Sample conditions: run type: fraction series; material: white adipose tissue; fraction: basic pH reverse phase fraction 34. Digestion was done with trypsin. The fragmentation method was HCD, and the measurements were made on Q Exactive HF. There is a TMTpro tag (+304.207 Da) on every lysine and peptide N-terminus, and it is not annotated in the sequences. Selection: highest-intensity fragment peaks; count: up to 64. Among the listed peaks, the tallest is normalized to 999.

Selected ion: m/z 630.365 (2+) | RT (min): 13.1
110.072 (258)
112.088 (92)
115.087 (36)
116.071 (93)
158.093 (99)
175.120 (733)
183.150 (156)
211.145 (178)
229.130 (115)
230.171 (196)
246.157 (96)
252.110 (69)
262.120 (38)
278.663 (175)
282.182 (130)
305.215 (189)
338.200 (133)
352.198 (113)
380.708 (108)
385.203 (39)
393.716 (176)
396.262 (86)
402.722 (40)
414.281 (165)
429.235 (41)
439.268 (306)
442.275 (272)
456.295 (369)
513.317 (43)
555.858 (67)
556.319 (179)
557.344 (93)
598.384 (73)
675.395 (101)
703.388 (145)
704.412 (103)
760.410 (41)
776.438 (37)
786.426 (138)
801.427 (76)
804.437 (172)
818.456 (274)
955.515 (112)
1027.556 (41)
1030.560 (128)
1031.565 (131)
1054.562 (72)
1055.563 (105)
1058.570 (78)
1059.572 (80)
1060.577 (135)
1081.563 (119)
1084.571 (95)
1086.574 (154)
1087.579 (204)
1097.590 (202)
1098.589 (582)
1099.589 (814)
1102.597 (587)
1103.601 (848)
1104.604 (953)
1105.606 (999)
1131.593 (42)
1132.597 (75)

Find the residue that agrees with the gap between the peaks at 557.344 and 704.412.
A residue mass of 147.068, that of phenylalanine (F), matches the observed gap of 147.068.

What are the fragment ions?
imm(H) 110.072
imm(R-NH3) 112.088
y1-NH3 158.093
y1 175.120
y2-NH3 229.130
y2 246.157
PLA internal 282.182
whole tag 305.215
b4-H2O 2+ 393.716
b4 2+ 402.722
a1 414.281
y4-NH3 439.268
b1 442.275
y4 456.295
b2 556.319
y5 557.344
a3 675.395
b3 703.388
y6 704.412
a4 776.438
b4-H2O 786.426
y7-NH3 801.427
b4 804.437
y7 818.456

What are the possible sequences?
1) HNFTPLAR | 0.99

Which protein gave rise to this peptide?
3-ketoacyl-CoA thiolase, mitochondrial (Acaa2, Q8BWT1), residues 271 to 278.

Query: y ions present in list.
y1, y2, y4, y5, y6 and y7.

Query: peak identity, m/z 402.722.
What appears at m/z 402.722 is b4 2+, namely the first 4 residues (HNFT), charge 2+.